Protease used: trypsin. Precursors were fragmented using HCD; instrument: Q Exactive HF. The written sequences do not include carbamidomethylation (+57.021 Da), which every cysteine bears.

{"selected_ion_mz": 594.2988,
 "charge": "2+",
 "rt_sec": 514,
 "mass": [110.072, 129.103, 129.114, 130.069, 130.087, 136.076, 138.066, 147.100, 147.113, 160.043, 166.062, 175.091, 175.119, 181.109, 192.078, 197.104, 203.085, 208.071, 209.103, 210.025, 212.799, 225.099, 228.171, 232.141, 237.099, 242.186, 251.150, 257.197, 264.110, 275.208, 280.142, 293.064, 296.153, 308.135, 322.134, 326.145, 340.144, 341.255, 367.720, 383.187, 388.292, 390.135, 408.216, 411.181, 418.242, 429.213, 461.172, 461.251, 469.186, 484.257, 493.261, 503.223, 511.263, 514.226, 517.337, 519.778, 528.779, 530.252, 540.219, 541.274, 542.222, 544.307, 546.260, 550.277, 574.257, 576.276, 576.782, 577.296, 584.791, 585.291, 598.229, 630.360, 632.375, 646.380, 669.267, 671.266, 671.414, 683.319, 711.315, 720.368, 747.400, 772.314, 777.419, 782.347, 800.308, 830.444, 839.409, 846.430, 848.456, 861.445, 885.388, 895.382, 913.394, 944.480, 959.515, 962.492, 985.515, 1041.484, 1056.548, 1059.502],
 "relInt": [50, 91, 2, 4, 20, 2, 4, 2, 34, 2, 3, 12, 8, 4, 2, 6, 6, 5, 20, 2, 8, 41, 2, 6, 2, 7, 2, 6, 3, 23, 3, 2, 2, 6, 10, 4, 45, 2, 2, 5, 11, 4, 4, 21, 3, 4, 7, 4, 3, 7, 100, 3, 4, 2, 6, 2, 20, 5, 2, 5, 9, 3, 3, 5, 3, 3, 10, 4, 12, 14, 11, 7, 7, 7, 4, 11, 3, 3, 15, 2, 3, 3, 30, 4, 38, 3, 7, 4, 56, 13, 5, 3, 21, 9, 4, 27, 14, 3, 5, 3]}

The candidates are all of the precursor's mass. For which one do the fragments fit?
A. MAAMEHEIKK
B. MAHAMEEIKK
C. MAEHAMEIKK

The peptide is MAHAMEEIKK (B). Series b and y, matched ions: 13 for A, 19 for B and 15 for C.

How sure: 99%
Identified fragments: 110.072 = imm H, 129.103 = y1-H2O, 130.087 = y1-NH3, 147.113 = y1, 175.091 = a2, 181.109 = internal-AH-CO, 203.085 = b2, 209.103 = internal-AH, 242.186 = internal-IK, 257.197 = y2-H2O, 275.208 = y2, 280.142 = internal-AHA, 322.134 = b3-H2O, 340.144 = b3, 383.187 = a4, 388.292 = y3, 390.135 = internal-MEE, 411.181 = b4, 461.172 = internal-AMEE, 469.186 = internal-HAME, 484.257 = y8-H2O 2+, 493.261 = y8 2+, 514.226 = a5, 517.337 = y4, 519.778 = y9-H2O 2+, 528.779 = y9 2+, 542.222 = b5, 585.291 = parent-H2O 2+, 646.380 = y5, 671.266 = b6, 772.314 = a7, 777.419 = y6, 800.308 = b7, 830.444 = y7-H2O, 848.456 = y7, 895.382 = b8-H2O, 913.394 = b8, 985.515 = y8, 1041.484 = b9, 1056.548 = y9